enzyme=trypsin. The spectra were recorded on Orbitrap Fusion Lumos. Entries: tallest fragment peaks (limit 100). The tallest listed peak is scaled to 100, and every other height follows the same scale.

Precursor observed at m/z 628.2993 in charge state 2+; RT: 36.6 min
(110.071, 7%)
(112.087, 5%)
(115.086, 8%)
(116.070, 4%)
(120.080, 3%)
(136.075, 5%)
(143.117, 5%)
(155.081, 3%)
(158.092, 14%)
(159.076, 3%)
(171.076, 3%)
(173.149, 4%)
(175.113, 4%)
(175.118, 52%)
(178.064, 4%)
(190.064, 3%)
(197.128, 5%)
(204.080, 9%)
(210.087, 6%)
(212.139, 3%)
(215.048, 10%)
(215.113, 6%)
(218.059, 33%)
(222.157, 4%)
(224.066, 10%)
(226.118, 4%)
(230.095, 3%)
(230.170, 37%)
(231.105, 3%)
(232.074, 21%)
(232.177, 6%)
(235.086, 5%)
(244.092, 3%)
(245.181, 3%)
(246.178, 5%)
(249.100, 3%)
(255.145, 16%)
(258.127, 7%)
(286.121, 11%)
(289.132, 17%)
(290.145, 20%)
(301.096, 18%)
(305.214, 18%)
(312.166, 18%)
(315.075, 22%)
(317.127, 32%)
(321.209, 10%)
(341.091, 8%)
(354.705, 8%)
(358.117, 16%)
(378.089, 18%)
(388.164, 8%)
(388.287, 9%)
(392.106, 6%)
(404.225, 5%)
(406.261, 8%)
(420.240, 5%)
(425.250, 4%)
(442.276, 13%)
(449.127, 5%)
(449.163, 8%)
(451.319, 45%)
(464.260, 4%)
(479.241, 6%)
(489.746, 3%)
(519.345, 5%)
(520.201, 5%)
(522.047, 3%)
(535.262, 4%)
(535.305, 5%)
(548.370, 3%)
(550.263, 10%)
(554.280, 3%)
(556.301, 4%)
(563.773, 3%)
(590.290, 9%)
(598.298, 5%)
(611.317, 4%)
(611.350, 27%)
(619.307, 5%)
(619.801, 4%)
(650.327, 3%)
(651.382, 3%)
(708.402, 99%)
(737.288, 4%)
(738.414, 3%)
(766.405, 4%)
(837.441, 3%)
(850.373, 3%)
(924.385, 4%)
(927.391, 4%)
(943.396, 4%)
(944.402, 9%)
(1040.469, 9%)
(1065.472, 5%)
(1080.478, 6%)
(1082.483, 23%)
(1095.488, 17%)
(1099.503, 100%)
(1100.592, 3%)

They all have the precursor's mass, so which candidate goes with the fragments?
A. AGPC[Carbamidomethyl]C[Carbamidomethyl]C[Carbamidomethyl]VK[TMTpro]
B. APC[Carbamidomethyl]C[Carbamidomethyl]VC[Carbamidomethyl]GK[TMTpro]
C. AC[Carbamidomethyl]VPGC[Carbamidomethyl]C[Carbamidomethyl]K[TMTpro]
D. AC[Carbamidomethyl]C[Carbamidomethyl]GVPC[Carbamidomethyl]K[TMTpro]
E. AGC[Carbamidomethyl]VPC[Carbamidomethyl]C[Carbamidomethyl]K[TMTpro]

Option: D; peptide: AC[Carbamidomethyl]C[Carbamidomethyl]GVPC[Carbamidomethyl]K[TMTpro]. Per candidate, the matched b and y ions number 2 for A, 1 for B, 3 for C, 6 for D and 3 for E.

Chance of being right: 99%
Identified fragments: 708.402: y(3) | 451.319: y(1) | 611.350: y(2) | 232.074: b(2) | 305.214: cleaved tag | 204.080: a(2) | 392.106: b(3) | 449.127: b(4)